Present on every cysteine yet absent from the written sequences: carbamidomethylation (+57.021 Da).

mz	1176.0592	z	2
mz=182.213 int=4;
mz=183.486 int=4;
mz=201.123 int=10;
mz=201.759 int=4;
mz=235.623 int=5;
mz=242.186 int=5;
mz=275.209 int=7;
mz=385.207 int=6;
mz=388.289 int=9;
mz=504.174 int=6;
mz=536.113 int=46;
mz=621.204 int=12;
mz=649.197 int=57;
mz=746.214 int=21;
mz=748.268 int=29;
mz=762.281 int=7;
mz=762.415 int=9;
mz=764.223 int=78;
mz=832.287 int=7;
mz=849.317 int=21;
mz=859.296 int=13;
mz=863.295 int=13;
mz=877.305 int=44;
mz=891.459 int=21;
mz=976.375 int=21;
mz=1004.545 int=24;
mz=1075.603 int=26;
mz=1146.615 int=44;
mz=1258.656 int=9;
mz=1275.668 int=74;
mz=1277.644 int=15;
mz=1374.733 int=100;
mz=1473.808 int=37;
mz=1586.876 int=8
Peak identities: [(275.209, "y2 +KK"), (388.289, "y3 +I"), (762.415, "y6 +NME"), (891.459, "y7 +E"), (1004.545, "y8 +I"), (1075.603, "y9 +A"), (1146.615, "y10 +A"), (1275.668, "y11 +E"), (1374.733, "y12 +V"), (1473.808, "y13 +V"), (1586.876, "y14 +L"), (1258.656, "y11-NH3"), (242.186, "internal IK"), (385.207, "internal EAAI"), (504.174, "internal DCDL")]
Assignment: ICTDCDLVVEAAIENMEIKK
Confidence in the match: strong, 90%
PTMs: only the fixed ones
Elemental formula: C98H167N25O35S3
Theoretical neutral mass: 2350.1219 Da
Precursor error: -7.7 ppm
Matched intensity: 48%
Backbone bonds with an ion: 11 of 19
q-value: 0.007
From protein: 3-hydroxybutyryl-CoA dehydrogenase (ANACAC_00254, B0M9N2)
Observed mass: 2350.104 Da
Cleavage: one end was not made by the enzyme
Order not fixed by the main ion series: I1-D6, N15-E17

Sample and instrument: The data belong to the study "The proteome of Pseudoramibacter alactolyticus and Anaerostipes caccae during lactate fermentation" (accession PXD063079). The study covers Anaerostipes caccae and Pseudoramibacter alactolyticus. Experimental condition: material: cells; time: mid-exponential phase. Digest: trypsin. Instrument = Q Exactive; fragmentation = HCD.